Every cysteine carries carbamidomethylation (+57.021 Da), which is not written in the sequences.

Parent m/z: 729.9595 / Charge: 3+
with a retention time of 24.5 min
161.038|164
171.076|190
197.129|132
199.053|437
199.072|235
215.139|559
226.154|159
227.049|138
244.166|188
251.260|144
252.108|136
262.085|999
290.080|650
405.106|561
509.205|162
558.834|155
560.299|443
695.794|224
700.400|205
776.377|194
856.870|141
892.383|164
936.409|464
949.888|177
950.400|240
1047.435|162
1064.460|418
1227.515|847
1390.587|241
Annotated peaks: y_2-H2O = 226.154; y_2 = 244.166; internal-NH = 252.108; a_2 = 262.085; b_2 = 290.080; b_3 = 405.106; y_4 = 560.299; y_10^2 = 695.794; y_6 = 776.377; y_13^2 = 856.870; y_14^2 = 892.383; y_7 = 936.409; y_15^2 = 949.888; y_8-NH3 = 1047.435; y_8 = 1064.460; y_9 = 1227.515; y_10 = 1390.587
Suggested sequence: CEDAANHYYQCTDRCPK
How sure: 99%
Runners-up: none found
Modifications: only the fixed ones
Elemental formula: C88H130N28O32S3
Monoisotopic mass: 2186.8568 Da
Mass error: -0.1 ppm
Bond coverage: 10 of 16
Protein's organism: Dreissena polymorpha

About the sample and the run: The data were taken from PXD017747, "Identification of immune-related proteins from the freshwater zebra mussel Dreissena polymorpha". Taxon: Dreissena polymorpha. The sample was digested using trypsin. The measurements were made on Q Exactive HF.